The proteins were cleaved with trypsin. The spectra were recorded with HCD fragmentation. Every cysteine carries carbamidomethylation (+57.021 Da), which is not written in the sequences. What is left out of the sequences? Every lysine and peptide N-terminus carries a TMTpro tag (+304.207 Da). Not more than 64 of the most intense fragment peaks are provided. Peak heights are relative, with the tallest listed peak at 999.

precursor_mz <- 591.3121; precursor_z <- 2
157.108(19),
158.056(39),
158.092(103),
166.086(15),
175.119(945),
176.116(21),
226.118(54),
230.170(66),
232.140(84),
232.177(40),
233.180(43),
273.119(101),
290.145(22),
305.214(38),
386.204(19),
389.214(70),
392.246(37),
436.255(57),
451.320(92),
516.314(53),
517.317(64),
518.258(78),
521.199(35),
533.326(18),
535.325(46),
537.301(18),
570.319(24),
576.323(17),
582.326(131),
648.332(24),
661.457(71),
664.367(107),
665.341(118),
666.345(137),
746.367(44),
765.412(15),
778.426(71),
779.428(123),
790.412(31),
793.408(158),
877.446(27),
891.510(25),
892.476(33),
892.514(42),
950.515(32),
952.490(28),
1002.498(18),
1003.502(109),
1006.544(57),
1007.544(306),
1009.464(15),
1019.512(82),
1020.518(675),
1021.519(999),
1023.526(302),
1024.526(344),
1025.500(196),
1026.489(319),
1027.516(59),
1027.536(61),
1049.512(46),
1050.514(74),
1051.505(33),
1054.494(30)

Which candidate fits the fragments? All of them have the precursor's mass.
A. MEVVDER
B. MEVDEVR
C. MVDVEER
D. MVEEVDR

Option D, MVEEVDR.

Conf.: 99%
Annotation: 175.12 y1; 793.41 b4; 664.37 b3; 158.09 y1-NH3; 273.12 y2-NH3; 518.26 y4; 389.21 y3; 517.32 b2-H2O; 436.26 b1; 535.33 b2; 746.37 y6; 305.21 intact tag; 892.48 b5; 290.15 y2; 157.11 y1-H2O; 765.41 a4